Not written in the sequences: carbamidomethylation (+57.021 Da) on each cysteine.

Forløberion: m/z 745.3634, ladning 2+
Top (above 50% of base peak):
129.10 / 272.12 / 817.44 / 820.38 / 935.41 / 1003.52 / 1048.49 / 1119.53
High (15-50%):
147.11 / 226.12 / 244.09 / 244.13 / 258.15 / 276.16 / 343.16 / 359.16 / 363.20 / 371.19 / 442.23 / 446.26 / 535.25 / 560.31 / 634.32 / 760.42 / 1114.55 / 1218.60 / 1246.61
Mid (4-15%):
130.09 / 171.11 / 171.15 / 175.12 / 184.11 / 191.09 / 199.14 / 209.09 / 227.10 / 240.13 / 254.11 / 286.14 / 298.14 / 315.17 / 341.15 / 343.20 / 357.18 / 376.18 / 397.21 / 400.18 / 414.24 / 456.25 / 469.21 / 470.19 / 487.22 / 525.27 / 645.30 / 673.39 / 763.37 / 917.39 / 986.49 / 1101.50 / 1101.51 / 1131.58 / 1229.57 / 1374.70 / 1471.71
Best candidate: DKDQWGSINGLEK (0.90)
Modifications: none
Share of listed intensity explained: 42%
Cleavages seen: 12 of 12
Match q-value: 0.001
Protein's organism: Streptomyces rimosus
Precursor neutral mass: 1488.712 Da
Matched peaks: 129.10 -> y1-H2O, 130.09 -> y1-NH3, 147.11 -> y1, 226.12 -> b2-H2O, 227.10 -> b2-NH3, 244.13 -> b2, 258.15 -> y2-H2O, 276.16 -> y2, 315.17 -> internal SIN, 341.15 -> b3-H2O, 359.16 -> b3, 446.26 -> y4, 469.21 -> b4-H2O, 470.19 -> b4-NH3, 487.22 -> b4, 560.31 -> y5, 673.39 -> y6, 760.42 -> y7, 817.44 -> y8, 986.49 -> y9-NH3, 1003.52 -> y9, 1101.50 -> b10, 1114.55 -> y10-NH3, 1131.58 -> y10, 1246.61 -> y11, 1374.70 -> y12

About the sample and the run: The sample is from Streptomyces rimosus subsp. rimosus. The sample: material: cells. Peptides were produced with trypsin as the protease. Instrument for these spectra: Q Exactive HF. The peak lists were processed by MaxQuant, which moves fragments of known charge to their 1+ m/z.